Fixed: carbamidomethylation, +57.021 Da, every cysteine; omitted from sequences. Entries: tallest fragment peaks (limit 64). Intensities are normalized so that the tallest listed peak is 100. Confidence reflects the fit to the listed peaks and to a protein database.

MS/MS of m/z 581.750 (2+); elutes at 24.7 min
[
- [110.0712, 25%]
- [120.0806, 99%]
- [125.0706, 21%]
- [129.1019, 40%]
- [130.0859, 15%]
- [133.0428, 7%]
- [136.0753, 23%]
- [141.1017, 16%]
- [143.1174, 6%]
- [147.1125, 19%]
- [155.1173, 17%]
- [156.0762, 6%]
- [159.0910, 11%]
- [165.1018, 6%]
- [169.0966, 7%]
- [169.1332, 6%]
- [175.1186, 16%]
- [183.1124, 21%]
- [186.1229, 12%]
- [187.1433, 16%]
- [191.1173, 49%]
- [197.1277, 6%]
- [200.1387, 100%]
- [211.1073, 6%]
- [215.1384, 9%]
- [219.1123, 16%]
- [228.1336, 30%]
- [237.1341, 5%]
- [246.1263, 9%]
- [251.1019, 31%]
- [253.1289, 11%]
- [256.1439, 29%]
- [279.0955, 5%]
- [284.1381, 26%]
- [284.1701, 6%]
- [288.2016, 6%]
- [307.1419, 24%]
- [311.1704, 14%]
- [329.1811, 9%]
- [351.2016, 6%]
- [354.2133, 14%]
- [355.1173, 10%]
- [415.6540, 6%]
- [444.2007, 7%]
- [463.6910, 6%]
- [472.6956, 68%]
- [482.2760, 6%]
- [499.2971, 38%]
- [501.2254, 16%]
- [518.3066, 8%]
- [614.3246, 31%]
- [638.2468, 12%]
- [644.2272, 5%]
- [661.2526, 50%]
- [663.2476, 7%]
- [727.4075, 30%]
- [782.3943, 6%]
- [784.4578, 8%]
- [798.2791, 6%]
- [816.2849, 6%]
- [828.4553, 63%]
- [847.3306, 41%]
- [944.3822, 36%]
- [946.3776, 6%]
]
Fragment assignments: 110.0712 (H immonium), 120.0806 (F immonium), 129.1019 (y_1-18), 130.0859 (y_1-17), 133.0428 (C(cam) immonium), 147.1125 (y_1), 159.0910 (W immonium), 191.1173 (a_2), 219.1123 (b_2), 307.1419 (y_2), 355.1173 (internal CGH), 415.6540 (y_6-17^2), 444.2007 (y_3), 472.6956 (y_7^2), 501.2254 (y_4), 638.2468 (internal PWCGH), 644.2272 (y_5-17), 661.2526 (y_5), 798.2791 (internal PWCGHC), 847.3306 (y_6), 944.3822 (y_7)
Hits:
* FAPWCGHCK	firm, 99%
Modified residues: only the fixed ones | Calculated mass: 1161.4848 Da | Order not shown by the fragments: F1-A2

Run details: Sample from Homo sapiens. Ions fragmented via HCD.